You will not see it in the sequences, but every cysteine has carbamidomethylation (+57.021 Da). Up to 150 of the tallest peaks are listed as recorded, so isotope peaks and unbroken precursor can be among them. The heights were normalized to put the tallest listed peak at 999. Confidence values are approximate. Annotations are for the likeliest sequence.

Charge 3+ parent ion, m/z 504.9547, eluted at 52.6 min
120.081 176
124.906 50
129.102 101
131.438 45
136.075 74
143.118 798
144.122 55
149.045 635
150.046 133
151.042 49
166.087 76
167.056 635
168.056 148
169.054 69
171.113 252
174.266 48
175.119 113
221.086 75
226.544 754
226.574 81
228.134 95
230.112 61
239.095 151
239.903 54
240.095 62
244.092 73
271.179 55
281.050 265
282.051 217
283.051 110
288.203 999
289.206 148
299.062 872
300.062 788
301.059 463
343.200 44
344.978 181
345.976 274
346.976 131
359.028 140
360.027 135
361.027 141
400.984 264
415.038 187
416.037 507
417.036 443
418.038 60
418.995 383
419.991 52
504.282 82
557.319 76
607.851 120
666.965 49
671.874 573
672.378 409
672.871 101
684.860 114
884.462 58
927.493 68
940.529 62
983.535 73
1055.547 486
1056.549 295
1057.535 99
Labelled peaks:
a2: 143.118
a2 M+1: 144.122
b2: 171.113
y1: 175.119
b3: 228.134
int. GAT: 230.112
y2-NH3: 271.179
y2: 288.203
y2 M+1: 289.206
int. GATI: 343.200
y9++: 557.319
y10++: 607.851
y12++: 671.874
y12++ M+1: 672.378
y7-NH3: 884.462
y8-NH3: 983.535
What it could be:
  AVGATIVNRVEDLR [high, 90%]
PTMs: none
Molecular formula: C64H113N21O21
Explained intensity: 27%
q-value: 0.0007
Source protein: T-complex protein 1 subunit gamma (FOMPIDRAFT_1024271, S8E3P8)
Residues the ladder does not order: A1-V2, I6-D12

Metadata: This one is from Fomitopsis pinicola. The enzyme used for digestion was trypsin. The measurements were made on Orbitrap Exploris 480.